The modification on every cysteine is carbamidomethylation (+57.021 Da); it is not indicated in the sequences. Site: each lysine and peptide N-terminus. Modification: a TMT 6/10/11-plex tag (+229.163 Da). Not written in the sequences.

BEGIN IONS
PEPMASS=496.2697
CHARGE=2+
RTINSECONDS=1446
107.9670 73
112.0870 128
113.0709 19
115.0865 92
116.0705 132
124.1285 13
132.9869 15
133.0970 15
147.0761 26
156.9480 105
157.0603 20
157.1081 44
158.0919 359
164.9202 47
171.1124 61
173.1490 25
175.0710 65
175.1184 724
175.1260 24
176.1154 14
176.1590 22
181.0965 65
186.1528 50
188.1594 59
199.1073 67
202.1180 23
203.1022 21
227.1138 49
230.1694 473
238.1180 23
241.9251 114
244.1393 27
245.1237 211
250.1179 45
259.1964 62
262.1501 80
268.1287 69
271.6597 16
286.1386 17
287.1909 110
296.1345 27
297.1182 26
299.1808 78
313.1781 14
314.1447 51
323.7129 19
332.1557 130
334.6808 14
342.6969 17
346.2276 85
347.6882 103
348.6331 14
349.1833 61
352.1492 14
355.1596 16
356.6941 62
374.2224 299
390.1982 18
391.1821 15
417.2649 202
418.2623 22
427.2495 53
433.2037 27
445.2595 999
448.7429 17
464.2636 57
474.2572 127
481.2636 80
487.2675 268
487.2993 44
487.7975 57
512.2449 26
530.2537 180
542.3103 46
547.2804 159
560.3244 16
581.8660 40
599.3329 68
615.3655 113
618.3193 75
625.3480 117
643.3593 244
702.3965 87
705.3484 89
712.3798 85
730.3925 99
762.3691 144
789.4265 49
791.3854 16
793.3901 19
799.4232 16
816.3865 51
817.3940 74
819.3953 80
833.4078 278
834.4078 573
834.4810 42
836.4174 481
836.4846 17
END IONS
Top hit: GSAPTSSR
Assignment confidence: firm, 99%
PTMs: only the fixed ones; Chemical formula: C37[13C]4H71N12[15N]O15; Matched intensity: 61%; Bonds covered: 7 of 7; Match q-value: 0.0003; Source protein: PHD finger protein 3 (Phf3, B2RQG2); Location: 1741-1748; Residues whose order the peaks leave open: none
Fragment ions:
y1 175.1184
y2 262.1501
y3 349.1833
y5 547.2804
y6 618.3193
y7 705.3484
b1 287.1909
b2 374.2224
b3 445.2595
b4 542.3103
b5 643.3593
b6 730.3925
y1-18 157.1081
y1-17 158.0919
y2-18 244.1393
y2-17 245.1237
y3-17 332.1557
y4-17 433.2037
y5-17 530.2537
b3-18 427.2495
b5-18 625.3480
b6-18 712.3798
a1 259.1964
a2 346.2276
a3 417.2649
a5 615.3655
a6 702.3965
precursor-18^2 487.2675
int. SS-28 147.0761
int. SS-18 157.0603
int. PT-28 171.1124
int. SS 175.0710
int. PT-18 181.0965
int. PT 199.1073
int. PTS-18 268.1287
int. PTS 286.1386
imm. R-17 112.0870
tag ion 230.1694

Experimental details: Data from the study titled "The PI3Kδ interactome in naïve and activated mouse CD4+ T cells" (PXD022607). Sample from Mus musculus. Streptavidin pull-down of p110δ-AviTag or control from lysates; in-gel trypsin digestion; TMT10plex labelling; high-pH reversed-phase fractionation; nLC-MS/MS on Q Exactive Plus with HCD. Sample conditions: material: CD4+ T cell blasts; extract: streptavidin affinity purification; mixed: p110δ-AviTag vs control pull-down, unstimulated vs TCR-stimulated. The digesting enzyme was trypsin. The measurements used Q Exactive Plus as the mass spectrometer and HCD for fragmentation.